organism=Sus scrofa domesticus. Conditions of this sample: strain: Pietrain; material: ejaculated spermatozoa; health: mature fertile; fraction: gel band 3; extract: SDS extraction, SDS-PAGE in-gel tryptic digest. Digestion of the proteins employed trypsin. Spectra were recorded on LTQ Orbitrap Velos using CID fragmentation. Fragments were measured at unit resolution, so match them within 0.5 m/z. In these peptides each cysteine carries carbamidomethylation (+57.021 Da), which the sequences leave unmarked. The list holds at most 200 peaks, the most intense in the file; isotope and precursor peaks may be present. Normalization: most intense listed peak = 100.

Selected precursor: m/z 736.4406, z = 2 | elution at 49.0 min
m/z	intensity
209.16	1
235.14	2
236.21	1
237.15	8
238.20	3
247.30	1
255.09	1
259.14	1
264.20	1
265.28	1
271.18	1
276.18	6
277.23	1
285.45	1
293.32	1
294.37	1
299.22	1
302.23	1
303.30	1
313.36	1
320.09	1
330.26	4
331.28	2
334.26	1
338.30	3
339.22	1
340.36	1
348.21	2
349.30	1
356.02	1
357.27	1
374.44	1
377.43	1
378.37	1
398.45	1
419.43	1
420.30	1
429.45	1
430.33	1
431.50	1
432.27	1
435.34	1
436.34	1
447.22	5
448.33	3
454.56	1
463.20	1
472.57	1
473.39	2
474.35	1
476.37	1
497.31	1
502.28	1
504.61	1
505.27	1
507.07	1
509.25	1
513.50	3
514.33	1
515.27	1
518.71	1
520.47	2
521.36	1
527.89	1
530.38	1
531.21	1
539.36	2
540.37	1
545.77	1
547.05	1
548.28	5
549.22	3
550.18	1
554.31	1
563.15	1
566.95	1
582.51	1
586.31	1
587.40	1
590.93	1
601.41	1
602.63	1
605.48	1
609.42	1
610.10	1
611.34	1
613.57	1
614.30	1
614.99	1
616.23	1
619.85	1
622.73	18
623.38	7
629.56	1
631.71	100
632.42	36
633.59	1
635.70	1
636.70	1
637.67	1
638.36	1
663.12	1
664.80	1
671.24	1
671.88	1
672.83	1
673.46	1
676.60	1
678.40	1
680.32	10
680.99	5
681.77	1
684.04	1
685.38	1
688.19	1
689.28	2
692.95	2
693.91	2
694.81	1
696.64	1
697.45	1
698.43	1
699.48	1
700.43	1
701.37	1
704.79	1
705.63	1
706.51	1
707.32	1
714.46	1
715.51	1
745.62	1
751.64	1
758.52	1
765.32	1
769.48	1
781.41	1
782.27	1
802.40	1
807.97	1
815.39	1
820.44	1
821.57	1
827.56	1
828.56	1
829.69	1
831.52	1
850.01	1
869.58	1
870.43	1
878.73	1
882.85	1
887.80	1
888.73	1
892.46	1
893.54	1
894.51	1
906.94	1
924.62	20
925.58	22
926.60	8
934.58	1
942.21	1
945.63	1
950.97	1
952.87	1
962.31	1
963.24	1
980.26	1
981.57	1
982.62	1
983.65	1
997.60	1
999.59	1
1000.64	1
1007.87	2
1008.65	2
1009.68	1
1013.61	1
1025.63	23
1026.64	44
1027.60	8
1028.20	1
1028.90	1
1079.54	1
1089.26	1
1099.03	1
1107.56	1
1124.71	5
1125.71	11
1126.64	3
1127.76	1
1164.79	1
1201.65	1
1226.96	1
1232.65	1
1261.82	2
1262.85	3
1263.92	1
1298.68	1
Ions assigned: 924.62 y8, 1025.63 y9 +T, 513.50 y9++, 1124.71 y10 +V, 1261.82 y11 +H, 631.71 y11++, 680.32 y12++ +P, 348.21 b3 +LPH, 447.22 b4 +V, 548.28 b5 +T, 622.73 y11-H2O++, 330.26 b3-H2O
Hits:
1. LPHVTPIQIVQAR (0.99)
Elemental formula: C67H114N20O17
Explained intensity: 40%
Protein's organism: Sus scrofa
Neutral mass: 1470.867 Da